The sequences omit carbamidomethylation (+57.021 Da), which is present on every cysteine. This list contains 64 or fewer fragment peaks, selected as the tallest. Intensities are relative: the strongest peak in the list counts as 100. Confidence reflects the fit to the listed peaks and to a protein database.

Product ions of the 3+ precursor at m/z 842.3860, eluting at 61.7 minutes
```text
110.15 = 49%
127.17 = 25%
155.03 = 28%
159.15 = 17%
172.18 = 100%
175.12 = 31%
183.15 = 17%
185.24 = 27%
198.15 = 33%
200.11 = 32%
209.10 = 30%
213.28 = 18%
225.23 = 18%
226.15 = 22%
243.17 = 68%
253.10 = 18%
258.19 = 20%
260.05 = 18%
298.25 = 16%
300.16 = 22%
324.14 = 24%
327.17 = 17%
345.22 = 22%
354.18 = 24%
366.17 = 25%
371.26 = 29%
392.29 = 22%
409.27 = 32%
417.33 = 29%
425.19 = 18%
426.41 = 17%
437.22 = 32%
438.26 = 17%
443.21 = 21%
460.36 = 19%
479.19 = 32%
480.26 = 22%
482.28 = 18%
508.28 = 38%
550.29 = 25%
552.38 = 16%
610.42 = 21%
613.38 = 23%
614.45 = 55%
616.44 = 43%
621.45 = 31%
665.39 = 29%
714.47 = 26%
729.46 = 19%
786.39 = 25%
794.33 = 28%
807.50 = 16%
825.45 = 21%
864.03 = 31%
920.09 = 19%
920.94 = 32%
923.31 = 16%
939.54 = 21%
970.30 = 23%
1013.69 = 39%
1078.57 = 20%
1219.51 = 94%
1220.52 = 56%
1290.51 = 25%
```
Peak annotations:
172.18,b2
1219.51,y10
243.17,b3
1220.52,y10 isotope
110.15,Imm-H
1013.69,y18^2
479.19,y4
864.03,y15^2
175.12,y1
371.26,b4
665.39,y5
794.33,y6
155.03,b2-NH3
714.47,y12^2
1290.51,y11
354.18,b4-NH3
970.30,y17^2
392.29,y3
226.15,b3-NH3
610.42,y10^2
482.28,b5-H2O
225.23,b3-H2O
159.15,Imm-W
923.31,y7
Proposed sequence: GNAQESVLALDHAPAQEEWSGCR, almost certain, 99%
Formula: C105H161N33O38S | Monoisotopic mass: 2524.1401 Da | Precursor error: -1.6 ppm | Share of listed intensity explained: 47% | Cleavages seen: 15 of 22 | Order not shown by the fragments: G1-N2, V7-L8, A9-D11, P14-Q16, G21-C22

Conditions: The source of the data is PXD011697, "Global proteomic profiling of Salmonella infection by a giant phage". Conditions of this sample: organism: Salmonella enterica serovar Typhimurium; material: cells; medium: M9CA medium with glucose. Peptides were generated by digestion with trypsin. Recorded on Orbitrap Fusion Lumos. Expect fragment mass errors of up to 0.5 m/z.